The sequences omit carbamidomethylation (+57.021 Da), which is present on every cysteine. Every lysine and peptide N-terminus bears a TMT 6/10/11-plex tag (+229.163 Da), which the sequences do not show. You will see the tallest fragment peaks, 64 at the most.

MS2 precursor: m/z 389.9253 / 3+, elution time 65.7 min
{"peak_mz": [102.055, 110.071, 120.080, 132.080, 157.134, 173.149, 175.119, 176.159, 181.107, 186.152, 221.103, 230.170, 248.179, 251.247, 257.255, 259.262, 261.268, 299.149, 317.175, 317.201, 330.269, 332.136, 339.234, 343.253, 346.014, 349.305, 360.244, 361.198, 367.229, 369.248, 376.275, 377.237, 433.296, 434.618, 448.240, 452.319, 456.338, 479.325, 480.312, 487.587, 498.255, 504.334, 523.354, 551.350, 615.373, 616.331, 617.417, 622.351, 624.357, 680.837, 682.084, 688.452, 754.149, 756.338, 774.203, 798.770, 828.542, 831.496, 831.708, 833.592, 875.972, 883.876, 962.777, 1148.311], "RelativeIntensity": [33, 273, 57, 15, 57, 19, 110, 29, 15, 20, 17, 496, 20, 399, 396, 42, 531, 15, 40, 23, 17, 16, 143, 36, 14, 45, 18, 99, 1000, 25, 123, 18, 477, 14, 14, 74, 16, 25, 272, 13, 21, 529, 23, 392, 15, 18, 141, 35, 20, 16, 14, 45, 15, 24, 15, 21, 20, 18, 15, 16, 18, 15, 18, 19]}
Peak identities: y1 +K 376.275 | y2 +G 433.296 | y3 +A 504.334 | y4 +L 617.417 | y5 +A 688.452 | b1 +H 367.229 | b2 +I 480.312 | b3 +A 551.350 | a1 339.234 | a2 452.319 | a3 523.354 | int IALA 369.248 | immonium H 110.071 | cleaved tag 230.170
Candidate: HIALAGK (prob. 99%)
Formula: C48[13C]8H96N12[15N]2O12
Theoretical neutral mass: 1166.7541 Da
Error: -0.0 ppm
Intensity explained: 61%
Backbone bonds with an ion: 6 of 6
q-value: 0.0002
Protein match: non-specific serine/threonine protein kinase (MGAL_10B014120, A0A8B6FHR9)
Residues: 642-648
Protein's organism: Mytilus galloprovincialis
Residues the ladder does not order: none

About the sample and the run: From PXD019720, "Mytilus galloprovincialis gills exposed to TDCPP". The biological material was derived from Mytilus galloprovincialis. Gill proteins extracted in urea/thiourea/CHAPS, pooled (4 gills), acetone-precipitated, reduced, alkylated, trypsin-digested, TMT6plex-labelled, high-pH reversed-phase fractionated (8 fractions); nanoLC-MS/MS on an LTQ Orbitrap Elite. Experimental condition: run type: fraction series; material: gills; mixed conditions: control, solvent control (acetone) and TDCPP 10 µg/L at 7 and 28 days; extract: high pH reversed-phase peptide fraction; fraction: fraction 7. Peptides were produced with trypsin as the protease. MS used: LTQ Orbitrap Elite.